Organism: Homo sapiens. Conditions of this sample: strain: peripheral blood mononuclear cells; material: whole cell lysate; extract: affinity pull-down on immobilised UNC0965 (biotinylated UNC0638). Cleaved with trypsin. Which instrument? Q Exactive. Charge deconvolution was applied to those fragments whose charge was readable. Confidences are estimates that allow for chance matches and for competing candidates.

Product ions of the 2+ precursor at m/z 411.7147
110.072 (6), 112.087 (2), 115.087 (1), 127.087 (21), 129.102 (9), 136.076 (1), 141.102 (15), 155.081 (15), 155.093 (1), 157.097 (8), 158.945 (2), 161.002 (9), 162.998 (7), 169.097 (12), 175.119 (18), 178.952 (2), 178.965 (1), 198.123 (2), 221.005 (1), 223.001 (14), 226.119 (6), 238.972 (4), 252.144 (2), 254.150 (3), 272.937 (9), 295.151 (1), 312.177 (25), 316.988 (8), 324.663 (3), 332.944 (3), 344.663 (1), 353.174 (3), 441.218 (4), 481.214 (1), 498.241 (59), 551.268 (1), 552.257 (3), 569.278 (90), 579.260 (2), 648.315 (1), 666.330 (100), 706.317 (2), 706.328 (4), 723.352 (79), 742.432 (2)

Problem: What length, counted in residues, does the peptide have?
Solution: The peptide has 8 residues.

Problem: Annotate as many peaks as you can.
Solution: 175.119: y1, 312.177: y2, 441.218: y3, 498.241: y4, 569.278: y5, 666.330: y6, 723.352: y7, 157.097: b2, 254.150: b3, 648.315: b7, 295.151: y2-17, 481.214: y4-17, 551.268: y5-18, 552.257: y5-17, 706.328: y7-17, 353.174: y7-18^2, 129.102: a2, 127.087: internal GP-28, 141.102: internal PA-28, 155.081: internal GP, 169.097: internal PA, 226.119: internal GPA, 110.072: immonium H, 112.087: immonium R-17

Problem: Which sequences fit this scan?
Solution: VGPAGEHR
Probability: 0.99

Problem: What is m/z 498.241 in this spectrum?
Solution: The identity of the m/z 498.241 peak is y4: the last 4 residues (GEHR), charge 1+.

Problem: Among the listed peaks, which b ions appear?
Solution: b2, b3 and b7.